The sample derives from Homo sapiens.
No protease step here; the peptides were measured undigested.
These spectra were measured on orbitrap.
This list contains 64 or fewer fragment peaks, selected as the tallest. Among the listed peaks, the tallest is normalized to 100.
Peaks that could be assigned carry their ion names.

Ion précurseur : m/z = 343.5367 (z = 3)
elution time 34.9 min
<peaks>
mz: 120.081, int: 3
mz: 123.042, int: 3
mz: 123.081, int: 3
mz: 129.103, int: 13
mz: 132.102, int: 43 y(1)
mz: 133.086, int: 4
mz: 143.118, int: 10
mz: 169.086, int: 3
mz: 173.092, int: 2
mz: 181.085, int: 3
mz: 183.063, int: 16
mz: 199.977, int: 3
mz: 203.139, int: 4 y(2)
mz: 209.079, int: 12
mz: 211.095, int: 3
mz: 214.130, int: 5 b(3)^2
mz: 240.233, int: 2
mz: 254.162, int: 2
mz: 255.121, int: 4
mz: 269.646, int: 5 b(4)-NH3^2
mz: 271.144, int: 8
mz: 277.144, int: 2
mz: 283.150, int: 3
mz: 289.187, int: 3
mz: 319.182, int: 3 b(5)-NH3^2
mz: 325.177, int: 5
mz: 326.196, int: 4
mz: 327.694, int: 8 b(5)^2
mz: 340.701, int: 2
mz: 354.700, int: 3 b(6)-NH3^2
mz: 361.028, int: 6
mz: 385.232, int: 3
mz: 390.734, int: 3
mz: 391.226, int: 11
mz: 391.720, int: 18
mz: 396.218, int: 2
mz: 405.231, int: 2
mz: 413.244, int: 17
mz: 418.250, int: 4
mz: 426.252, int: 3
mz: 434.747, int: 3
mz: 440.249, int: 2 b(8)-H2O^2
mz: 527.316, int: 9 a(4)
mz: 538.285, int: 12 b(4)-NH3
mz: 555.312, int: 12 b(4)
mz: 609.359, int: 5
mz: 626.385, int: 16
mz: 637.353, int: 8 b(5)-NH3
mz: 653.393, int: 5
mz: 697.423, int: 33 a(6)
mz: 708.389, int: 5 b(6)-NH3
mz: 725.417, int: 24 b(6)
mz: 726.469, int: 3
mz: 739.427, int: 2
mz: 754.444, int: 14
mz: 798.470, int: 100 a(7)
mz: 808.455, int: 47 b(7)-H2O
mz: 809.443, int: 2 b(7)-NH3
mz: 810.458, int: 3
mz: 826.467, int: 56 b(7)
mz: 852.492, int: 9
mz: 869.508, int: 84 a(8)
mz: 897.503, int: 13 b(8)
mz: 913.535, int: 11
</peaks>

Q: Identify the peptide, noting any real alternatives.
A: RNRQVATAL
Probability: 99%
Alternatives: nothing close

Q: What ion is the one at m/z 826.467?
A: The ion at m/z 826.467 is b(7), corresponding to the first 7 residues (RNRQVAT), charge 1+.

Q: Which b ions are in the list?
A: b3, b4, b5, b6, b7 and b8.